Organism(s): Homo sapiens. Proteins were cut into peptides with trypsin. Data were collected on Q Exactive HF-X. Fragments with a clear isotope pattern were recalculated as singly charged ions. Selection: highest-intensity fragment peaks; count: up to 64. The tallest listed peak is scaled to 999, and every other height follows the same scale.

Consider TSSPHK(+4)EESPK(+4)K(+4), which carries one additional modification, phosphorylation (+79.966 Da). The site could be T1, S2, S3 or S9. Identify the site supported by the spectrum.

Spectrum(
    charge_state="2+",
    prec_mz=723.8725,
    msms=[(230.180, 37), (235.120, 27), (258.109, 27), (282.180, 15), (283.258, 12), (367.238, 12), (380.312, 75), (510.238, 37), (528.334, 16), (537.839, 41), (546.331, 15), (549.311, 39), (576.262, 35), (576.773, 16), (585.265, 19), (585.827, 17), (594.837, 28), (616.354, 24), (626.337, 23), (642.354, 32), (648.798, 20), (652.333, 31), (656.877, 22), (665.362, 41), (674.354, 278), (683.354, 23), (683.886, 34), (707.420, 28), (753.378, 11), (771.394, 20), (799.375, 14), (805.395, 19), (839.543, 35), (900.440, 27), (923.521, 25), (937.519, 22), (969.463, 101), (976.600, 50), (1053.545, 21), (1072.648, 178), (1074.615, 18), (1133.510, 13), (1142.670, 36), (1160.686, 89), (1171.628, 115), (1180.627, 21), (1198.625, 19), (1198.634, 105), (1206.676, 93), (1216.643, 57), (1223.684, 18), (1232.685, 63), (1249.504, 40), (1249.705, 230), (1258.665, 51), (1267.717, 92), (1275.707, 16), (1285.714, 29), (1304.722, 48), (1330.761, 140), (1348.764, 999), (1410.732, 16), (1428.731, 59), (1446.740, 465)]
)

Fits S9, not S3: b5+ at 510.238, b6+ at 642.354 and y9+ at 1171.628. S9 fits b5+ at 510.238, y9+ at 1171.628 and y10+ at 1258.665; the alternative, S2, fails to. What is seen for b5+ at 510.238, y9+ at 1171.628 and y10+ at 1258.665 fits S9 and does not fit T1. The answer is S9, corresponding to TSSPHK(+4)EES(ph)PK(+4)K(+4).

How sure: firm
Peaks accounted for:
258.109,b3-H2O+
283.258,y2+
380.312,y3+
510.238,b5+
642.354,b6+
707.420,y6-H3PO4+
753.378,b7-H2O+
771.394,b7+
805.395,y6+
839.543,y7-H3PO4+
900.440,b8+
937.519,y7+
969.463,b9-H3PO4+
976.600,y8-H3PO4+
1160.686,y10-H3PO4+
1171.628,y9+
1198.634,b11-H3PO4+
1258.665,y10+
1446.740,prec+